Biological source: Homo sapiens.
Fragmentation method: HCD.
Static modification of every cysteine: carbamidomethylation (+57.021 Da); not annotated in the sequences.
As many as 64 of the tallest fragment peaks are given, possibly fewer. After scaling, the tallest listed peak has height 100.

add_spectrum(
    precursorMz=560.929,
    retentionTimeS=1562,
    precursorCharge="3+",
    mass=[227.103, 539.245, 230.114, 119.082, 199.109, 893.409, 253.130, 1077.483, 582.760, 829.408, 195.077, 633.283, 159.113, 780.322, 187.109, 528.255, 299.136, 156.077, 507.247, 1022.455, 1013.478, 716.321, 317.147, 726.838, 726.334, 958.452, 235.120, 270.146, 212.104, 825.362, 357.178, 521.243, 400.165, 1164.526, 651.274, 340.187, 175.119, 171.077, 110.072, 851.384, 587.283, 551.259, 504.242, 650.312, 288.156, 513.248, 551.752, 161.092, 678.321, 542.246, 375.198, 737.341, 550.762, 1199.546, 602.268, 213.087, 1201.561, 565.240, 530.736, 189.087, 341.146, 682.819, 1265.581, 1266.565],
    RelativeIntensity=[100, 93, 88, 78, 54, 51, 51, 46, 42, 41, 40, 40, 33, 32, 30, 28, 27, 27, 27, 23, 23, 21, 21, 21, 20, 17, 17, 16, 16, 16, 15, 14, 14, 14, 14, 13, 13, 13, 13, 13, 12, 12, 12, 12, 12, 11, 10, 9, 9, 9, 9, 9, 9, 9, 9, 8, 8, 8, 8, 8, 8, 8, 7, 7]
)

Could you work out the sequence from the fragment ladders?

The precursor ion (m/z 560.929, charge 3+) has a neutral mass of 1679.765 Da.

The y series is read from the C-terminus and starts from water plus a proton (19.018):
y1 156.077: +137.059 = H
y2 253.130: +97.053 = P
y3 400.165: +147.035 = M(+15.99)
y4 513.248: +113.083 = L/I
y5 650.312: +137.064 = H
y6 737.341: +87.029 = S
y7 851.384: +114.043 = N
y9 1077.483: +226.099 = maybe E + P; order not shown
y10 1164.526: +87.043 = S
How far from the last y ion to MH+? 516.25 = an open gap

b ladder as read from the N-terminus, with a proton (1.007) as the base:
b2 230.114: +229.107 = maybe Q + T; order not shown
b3 317.147: +87.033 = S

From b 317.147, y 1164.526 and the neutral mass: 200.11 = maybe L/I + S, or T + V; order not shown

Putting the steps together: [229.107 Da]S[200.11 Da]S[226.099 Da]NSHLM(ox)PH. This is not a full sequence. Read L as L or I.

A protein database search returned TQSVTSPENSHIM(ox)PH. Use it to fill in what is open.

The gap of 229.107 is TQ, calculated 229.106.
The gap of 200.11 is VT, calculated 200.116.
The gap of 226.099 is PE, calculated 226.095.
Total: 1679.757 Da calculated, 1679.765 Da from the precursor.

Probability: 99%
Assignments: 110.072: imm H | 156.077: y1 | 212.104: b2-H2O | 213.087: b2-NH3 | 230.114: b2 | 235.120: y2-H2O | 253.130: y2 | 270.146: int. SVT-H2O | 288.156: int. SVT | 299.136: b3-H2O | 317.147: b3 | 341.146: int. PEN | 400.165: y3 | 507.247: y9-CH4SO++ | 513.248: y4 | 530.736: y9-NH3++ | 539.245: y9++ | 550.762: y10-CH4SO++ | 551.259: y10-CH4SO++ M+1 | 565.240: int. PENSH | 582.760: y10++ | 633.283: y11++ | 650.312: y5 | 678.321: int. PENSHI | 682.819: y12++ | 726.334: y13++ | 726.838: y13++ M+1 | 737.341: y6 | 851.384: y7 | 1013.478: y9-CH4SO | 1077.483: y9 | 1164.526: y10 | 1201.561: y11-CH4SO
Likely co-fragmented peptide: PEIEM(ox)EAER [z=2] - 175.119: y1 | 227.103: b2 | 340.187: b3 | 375.198: y3 | 504.242: y4 | 651.274: y5 | 780.322: y6 | 893.409: y7 | 1022.455: y8